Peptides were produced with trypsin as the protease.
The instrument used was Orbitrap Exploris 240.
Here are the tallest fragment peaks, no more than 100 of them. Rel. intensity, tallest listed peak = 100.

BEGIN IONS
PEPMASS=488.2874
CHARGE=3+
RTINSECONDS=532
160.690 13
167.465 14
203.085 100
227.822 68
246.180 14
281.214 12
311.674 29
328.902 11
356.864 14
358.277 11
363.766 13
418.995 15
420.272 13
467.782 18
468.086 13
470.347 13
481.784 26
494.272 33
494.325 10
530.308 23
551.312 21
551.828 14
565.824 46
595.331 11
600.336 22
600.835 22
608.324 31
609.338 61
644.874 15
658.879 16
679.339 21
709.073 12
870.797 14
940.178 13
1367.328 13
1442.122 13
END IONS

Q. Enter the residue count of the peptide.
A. Its length is 13 residues.

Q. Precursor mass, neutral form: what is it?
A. Computed: 1461.840 Da. Method: (m/z − 1.00728) × 3.

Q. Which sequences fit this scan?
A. RPRPDLNLPASVK
Certainty: confident, 99%

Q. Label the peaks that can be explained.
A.
  246.180 y2
  311.674 b5 2+
  481.784 b8 2+
  530.308 b9 2+
  565.824 b10 2+
  600.336 b11-H2O 2+
  600.835 b11-NH3 2+
  609.338 b11 2+
  644.874 y12-H2O 2+
  658.879 b12 2+

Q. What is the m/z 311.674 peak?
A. The m/z 311.674 peak is b5 2+, meaning the first 5 residues (RPRPD), charge 2+.